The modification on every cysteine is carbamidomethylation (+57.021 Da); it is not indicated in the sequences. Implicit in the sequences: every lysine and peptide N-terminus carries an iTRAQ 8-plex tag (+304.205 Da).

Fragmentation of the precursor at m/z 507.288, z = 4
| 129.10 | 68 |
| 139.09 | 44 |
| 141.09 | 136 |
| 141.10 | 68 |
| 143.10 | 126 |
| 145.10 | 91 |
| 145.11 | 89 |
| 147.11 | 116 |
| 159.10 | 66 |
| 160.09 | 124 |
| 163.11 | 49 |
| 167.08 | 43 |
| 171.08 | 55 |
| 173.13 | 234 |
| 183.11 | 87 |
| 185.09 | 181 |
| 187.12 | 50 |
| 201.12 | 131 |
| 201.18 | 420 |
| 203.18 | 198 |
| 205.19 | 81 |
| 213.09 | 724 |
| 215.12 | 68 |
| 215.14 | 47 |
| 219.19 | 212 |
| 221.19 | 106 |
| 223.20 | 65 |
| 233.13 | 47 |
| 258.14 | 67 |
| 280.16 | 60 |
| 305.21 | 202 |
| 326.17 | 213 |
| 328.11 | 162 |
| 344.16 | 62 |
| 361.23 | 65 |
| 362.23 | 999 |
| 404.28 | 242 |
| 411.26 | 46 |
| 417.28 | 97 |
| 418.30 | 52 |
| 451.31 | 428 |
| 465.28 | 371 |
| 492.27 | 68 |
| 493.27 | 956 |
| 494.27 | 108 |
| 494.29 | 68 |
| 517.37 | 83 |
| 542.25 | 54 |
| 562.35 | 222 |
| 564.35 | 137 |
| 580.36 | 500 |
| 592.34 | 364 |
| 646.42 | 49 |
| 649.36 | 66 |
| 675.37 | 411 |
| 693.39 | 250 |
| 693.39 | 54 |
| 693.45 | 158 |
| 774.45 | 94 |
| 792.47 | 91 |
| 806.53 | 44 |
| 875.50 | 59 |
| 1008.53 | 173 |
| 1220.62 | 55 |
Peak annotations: y1 = 451.31, y2 = 580.36, y3 = 693.45, y4 = 806.53, b1 = 362.23, b2 = 493.27, b3 = 592.34, b4 = 693.39, b5 = 792.47, b7 = 1008.53, b9 = 1220.62, y2-H2O = 562.35, b4-H2O = 675.37, b5-H2O = 774.45, b6-H2O = 875.50, a2 = 465.28, a3 = 564.35, internal-VT-CO = 173.13, internal-VT-H2O = 183.11, internal-DP-CO = 185.09, internal-VT = 201.12, internal-DP = 213.09, internal-PDL = 326.17, internal-DPD = 328.11, cleaved tag = 305.21
Top hit: GMVTVTDPDLIEK
Certainty: 0.99
Modifications: only the fixed ones; Elemental formula: C75[13C]14H152N20[15N]2O28S; Matched intensity: 65%; Bonds covered: 10 of 12; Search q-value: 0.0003; Source protein: Ubiquitin-like modifier-activating enzyme 6 (Uba6, Q8C7R4); Organism: Mus musculus; Stretches of unproven order: T6-D7, P8-D9

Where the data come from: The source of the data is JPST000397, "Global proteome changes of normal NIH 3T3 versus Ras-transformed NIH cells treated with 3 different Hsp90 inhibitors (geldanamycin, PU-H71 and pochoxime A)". Biological source: Mus musculus. Conditions of this sample: material: cultured fibroblast cells; time: 24 h treatment; medium: DMEM with 10% fetal bovine serum; mixed in run: normal NIH-3T3 and Ras-transformed NIH-3T3 cells treated with vehicle (DMSO), geldanamycin, PU-H71 or pochoxime A. Protease for the digest: trypsin. Tandem mass spectra were obtained on TripleTOF 5600.